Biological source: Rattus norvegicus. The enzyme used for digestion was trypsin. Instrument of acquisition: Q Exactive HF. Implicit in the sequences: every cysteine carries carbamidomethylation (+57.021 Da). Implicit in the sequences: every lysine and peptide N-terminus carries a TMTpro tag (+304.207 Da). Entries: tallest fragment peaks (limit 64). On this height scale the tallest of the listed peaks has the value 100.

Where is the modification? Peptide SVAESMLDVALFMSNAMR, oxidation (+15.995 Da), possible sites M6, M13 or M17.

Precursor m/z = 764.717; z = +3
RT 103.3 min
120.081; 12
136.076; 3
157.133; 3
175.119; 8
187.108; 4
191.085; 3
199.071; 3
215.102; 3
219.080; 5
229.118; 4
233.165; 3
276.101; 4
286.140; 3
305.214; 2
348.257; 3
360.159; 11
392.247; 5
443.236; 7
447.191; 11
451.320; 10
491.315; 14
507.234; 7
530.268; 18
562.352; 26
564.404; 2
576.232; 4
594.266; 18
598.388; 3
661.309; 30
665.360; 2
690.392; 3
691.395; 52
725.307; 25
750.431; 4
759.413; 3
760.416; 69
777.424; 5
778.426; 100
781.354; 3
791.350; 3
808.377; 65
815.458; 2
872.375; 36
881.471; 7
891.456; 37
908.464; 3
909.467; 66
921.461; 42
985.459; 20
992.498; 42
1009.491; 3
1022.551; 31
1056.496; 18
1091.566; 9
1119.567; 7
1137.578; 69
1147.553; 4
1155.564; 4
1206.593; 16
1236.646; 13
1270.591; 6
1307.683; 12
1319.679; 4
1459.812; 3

The modification is placed on M17, which gives SVAESMLDVALFMSNAM[+15.9949]R. The modification must be on M17, not on M13, to fit y4 at 507.234 and y5 at 594.266. There is a fit between y7 at 872.375, b6 at 909.467 and b8 at 1137.578 and M17, and none between y7 at 872.375, b6 at 909.467 and b8 at 1137.578 and M6.

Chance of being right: 99%
Explained peaks:
175.12 y1
507.23 y4
594.27 y5
725.31 y6
872.38 y7
985.46 y8
1056.50 y9
1155.56 y10
1270.59 y11
392.25 b1
491.32 b2
562.35 b3
691.40 b4
778.43 b5
909.47 b6
1022.55 b7
1137.58 b8
1236.65 b9
1307.68 b10
443.24 y4-CH4SO
530.27 y5-CH4SO
661.31 y6-CH4SO
808.38 y7-CH4SO
921.46 y8-CH4SO
992.50 y9-CH4SO
1091.57 y10-CH4SO
1206.59 y11-CH4SO
1319.68 y12-CH4SO
760.42 b5-H2O
891.46 b6-H2O
1119.57 b8-H2O
750.43 a5
881.47 a6
187.11 DV-CO internal
191.09 SM-CO internal
215.10 DV internal
219.08 SM internal
229.12 LD internal
286.14 DVA internal
360.16 MLD internal
447.19 SMLD internal
120.08 immonium F
305.21 whole tag